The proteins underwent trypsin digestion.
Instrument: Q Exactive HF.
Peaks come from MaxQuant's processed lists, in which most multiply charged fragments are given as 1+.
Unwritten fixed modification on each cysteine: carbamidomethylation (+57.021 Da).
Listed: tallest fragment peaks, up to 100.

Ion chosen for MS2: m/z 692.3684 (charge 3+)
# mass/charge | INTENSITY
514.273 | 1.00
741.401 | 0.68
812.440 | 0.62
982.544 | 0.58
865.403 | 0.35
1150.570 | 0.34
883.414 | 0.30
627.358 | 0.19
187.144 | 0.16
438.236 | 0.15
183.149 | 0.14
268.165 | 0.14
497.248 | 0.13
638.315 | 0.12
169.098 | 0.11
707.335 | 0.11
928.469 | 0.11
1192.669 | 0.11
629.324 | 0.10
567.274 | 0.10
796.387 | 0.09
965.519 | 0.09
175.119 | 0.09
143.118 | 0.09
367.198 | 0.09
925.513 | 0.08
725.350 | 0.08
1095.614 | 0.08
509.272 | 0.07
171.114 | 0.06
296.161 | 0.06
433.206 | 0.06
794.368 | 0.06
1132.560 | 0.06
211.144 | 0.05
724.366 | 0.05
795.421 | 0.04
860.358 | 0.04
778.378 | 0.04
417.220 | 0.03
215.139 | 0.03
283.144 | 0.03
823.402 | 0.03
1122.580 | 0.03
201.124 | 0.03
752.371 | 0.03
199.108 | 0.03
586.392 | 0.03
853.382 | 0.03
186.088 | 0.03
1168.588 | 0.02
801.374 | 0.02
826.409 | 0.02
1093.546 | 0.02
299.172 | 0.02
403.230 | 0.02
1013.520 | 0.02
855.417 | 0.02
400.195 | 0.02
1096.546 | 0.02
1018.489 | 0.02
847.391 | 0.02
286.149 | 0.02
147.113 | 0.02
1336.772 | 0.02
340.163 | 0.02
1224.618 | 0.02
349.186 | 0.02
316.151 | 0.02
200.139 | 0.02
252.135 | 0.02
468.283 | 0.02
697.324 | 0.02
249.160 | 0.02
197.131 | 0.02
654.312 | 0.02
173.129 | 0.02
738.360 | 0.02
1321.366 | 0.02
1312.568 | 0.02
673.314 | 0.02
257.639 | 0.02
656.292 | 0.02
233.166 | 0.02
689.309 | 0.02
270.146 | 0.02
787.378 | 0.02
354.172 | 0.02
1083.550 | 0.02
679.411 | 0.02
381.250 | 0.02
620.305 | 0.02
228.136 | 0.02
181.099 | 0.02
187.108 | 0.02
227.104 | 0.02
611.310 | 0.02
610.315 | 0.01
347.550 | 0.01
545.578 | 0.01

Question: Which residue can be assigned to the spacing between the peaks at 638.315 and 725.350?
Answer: It works out to 87.035, which fits serine (S) (residue mass 87.032).

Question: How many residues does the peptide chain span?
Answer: Residue count: 21.

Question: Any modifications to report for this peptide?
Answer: No modification to report.

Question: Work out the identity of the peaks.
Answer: y1 at 175.119, y3 at 417.220, y4 at 514.273, y4++ at 257.639, y5 at 627.358, y6 at 741.401, y7 at 812.440, y8 at 925.513, y9 at 982.544, y10 at 1095.614, y11 at 1192.669, b2 at 169.098, b4 at 367.198, b5 at 438.236, b6 at 509.272, b7 at 638.315, b8 at 725.350, b9 at 796.387, b10 at 883.414, b12 at 1093.546, b13 at 1150.570, y2-NH3 at 286.149, y3-NH3 at 400.195, y4-NH3 at 497.248, y6-NH3 at 724.366, y7-NH3 at 795.421, y9-NH3 at 965.519, b4-H2O at 349.186, b7-H2O at 620.305, b8-H2O at 707.335, b9-H2O at 778.378, b10-H2O at 865.403, b13-H2O at 1132.560, a10 at 855.417, a13 at 1122.580, int(IG-CO) at 143.118, int(IG) at 171.114, int(PT-H2O) at 181.099, int(PI-CO) at 183.149, int(AN) at 186.088, int(PT) at 199.108, int(NL-CO) at 200.139, int(PI) at 211.144, int(NL) at 228.136, int(PTA-H2O) at 252.135, int(PIG) at 268.165, int(PTA) at 270.146, int(PPT) at 296.161, int(IAN) at 299.172, int(PNQ) at 340.163, int(PIGI) at 381.250, int(PPTAAE) at 567.274

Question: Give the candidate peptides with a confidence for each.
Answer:
1. APPTAAESASPIGIANLPNQR: very high

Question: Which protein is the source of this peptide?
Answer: Septin-type G domain-containing protein (BJF96_g1481, A0A2J8FKX2), residues 2 to 22.

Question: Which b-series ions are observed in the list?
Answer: b2, b4, b5, b6, b7, b8, b9, b10, b12 and b13.

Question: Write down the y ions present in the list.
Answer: y1, y3, y4, y5, y6, y7, y8, y9, y10 and y11.